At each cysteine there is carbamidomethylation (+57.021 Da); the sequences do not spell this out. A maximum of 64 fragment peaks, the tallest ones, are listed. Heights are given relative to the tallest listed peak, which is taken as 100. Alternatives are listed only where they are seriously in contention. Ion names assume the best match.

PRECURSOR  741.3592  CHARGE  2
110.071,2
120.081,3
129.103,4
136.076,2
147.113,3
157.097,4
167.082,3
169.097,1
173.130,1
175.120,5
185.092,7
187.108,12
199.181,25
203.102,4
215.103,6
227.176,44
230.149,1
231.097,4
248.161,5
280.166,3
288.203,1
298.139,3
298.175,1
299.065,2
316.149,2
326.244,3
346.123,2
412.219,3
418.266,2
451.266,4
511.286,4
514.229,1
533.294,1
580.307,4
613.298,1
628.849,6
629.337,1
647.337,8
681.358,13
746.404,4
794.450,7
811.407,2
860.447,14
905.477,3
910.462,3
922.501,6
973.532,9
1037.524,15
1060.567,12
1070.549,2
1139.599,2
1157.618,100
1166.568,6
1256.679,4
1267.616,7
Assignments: 175.120 y1, 288.203 y2, 451.266 y3, 580.307 y4, 681.358 y5, 794.450 y6, 922.501 y7, 1037.524 y8, 1166.568 y9, 1267.616 y10, 215.103 b2, 316.149 b3, 905.477 y7-NH3, 298.139 b3-H2O, 187.108 a2, 346.123 int TED, 136.076 immonium Y
Proposed peptides:
  DVTEDQLTEYIR (0.99)
Chemical formula: C63H100N16O25 | Calculated monoisotopic mass: 1480.7046 Da | Precursor error: -0.5 ppm | Backbone bonds with an ion: 10 of 11 | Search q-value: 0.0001 | Stretches of unproven order: D1-V2

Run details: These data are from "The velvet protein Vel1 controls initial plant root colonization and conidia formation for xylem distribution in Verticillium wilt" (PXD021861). The sample under study is from Verticillium dahliae JR2. Sample conditions: strain: JR2; material: mycelium; medium: potato dextrose medium; time: 72 h growth; extract: GFP-Trap affinity pull-down. Digested with trypsin. These spectra were measured on Q Exactive HF. Fragment peaks have been charge-reduced to 1+ wherever their charge could be determined.